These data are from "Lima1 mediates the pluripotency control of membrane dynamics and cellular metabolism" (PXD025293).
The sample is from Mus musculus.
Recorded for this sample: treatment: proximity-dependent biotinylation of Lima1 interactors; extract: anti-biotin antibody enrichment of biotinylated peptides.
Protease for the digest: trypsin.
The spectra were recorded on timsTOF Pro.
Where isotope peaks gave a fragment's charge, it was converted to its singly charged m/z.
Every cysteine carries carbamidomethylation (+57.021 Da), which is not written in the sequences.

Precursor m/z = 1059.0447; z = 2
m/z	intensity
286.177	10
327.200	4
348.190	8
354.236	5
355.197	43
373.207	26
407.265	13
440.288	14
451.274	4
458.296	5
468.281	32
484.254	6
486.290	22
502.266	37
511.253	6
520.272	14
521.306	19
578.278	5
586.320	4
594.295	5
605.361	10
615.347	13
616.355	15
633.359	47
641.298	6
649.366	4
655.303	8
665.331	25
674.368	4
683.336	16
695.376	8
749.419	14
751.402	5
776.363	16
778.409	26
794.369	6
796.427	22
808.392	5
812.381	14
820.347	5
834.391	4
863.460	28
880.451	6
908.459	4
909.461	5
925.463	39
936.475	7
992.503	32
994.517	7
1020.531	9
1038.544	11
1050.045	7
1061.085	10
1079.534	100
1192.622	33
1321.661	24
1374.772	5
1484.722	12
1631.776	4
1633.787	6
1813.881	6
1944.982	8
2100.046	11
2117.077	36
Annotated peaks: b3+ 286.177, internal SLF 348.190, b4-H2O+ 355.197, b4+ 373.207, y3+ 407.265, a5+ 458.296, b5-H2O+ 468.281, b5+ 486.290, internal SLFY 511.253, y4+ 521.306, a6+ 605.361, b6-H2O+ 615.347, b6+ 633.359, y6+ 749.419, b7-H2O+ 778.409, b7+ 796.427, y7+ 863.460, b8+ 925.463, y8+ 992.503, b9-H2O+ 1020.531, b9+ 1038.544, parent-H2O++ 1050.045, y9+ 1079.534, y10+ 1192.622, y11+ 1321.661, y12+ 1484.722, y13+ 1631.776, y15-H2O+ 1813.881, y16+ 1944.982, parent+ 2117.077
Candidate: TAISLFYELSENDLNFIK (99%)
Modified residues: none; Elemental formula: C98H149N21O31; Precursor error: +0.9 ppm; Bonds covered: 13 of 17; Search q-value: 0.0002; Species: Mus musculus; Observed mass: 2116.075 Da; Order taken from the database: T1-A2, D13-L14, F16-K18